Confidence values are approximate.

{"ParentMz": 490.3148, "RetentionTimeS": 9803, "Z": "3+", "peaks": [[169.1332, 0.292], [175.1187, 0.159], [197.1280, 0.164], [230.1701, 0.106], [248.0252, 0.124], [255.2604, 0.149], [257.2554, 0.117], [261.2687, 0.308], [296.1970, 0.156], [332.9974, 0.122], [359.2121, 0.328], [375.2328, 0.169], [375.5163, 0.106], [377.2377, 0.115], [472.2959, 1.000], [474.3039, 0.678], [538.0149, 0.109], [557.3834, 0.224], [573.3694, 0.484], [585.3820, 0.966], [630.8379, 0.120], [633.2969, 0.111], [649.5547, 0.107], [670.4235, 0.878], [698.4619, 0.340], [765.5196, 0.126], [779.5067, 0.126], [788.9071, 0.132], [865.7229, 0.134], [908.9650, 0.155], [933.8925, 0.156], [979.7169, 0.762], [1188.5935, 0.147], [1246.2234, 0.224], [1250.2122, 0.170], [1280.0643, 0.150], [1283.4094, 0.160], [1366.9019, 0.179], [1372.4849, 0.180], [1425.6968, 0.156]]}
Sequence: [TMT6plex]-ELLLTPVVISR (confident, 99%)
Mods: a TMT 6/10/11-plex tag on the N-terminus
Molecular formula: C65[13C]4H122N15[15N]O18
Error: -0.1 ppm
Bond coverage: 9 of 10
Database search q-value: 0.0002
From protein: Actin-related protein 2/3 complex subunit 4 (MGAL_10B047496, A0A8B6DGJ7)
Position in protein: 50-60
Species: Mytilus galloprovincialis
Residues the ladder does not order: I9-S10
Fragment matches: 169.1332 internal PV-CO | 175.1187 y1+ | 197.1280 internal PV | 230.1701 intact tag | 296.1970 internal PVV | 359.2121 b1+ | 375.2328 y3+ | 377.2377 y7-H2O++ | 472.2959 b2+ | 474.3039 y4+ | 557.3834 a3+ | 573.3694 y5+ | 585.3820 b3+ | 670.4235 y6+ | 698.4619 b4+

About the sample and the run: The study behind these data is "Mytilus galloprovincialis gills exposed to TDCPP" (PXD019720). The biological material was derived from Mytilus galloprovincialis. Recorded for this sample: run type: fraction series; material: gills; mixed conditions: control, solvent control (acetone) and TDCPP 10 µg/L at 7 and 28 days; extract: high pH reversed-phase peptide fraction; fraction: fraction 7. Enzyme: trypsin. Tandem mass spectra were obtained on LTQ Orbitrap Elite.